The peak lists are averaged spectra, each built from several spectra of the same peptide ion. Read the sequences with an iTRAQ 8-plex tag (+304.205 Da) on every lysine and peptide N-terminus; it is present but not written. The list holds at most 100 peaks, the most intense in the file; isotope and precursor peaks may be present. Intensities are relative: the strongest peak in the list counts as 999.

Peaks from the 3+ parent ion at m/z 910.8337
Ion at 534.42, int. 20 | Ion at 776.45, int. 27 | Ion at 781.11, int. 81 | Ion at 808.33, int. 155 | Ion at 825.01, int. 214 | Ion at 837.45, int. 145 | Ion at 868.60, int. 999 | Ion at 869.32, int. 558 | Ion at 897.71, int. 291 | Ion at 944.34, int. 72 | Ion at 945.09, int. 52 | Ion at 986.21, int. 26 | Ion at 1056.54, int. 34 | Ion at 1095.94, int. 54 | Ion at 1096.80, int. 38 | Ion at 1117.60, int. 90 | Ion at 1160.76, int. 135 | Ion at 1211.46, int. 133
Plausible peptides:
- ATSDLLLVQSDLYTLVDGFVTR 60%
Ion assignments: 776.45 y_7-NH3, 781.11 b_12 2+, 1117.60 b_8

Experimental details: The sample is from Arabidopsis thaliana. Fragmentation: CID. Fragment m/z values are accurate only to about 0.5.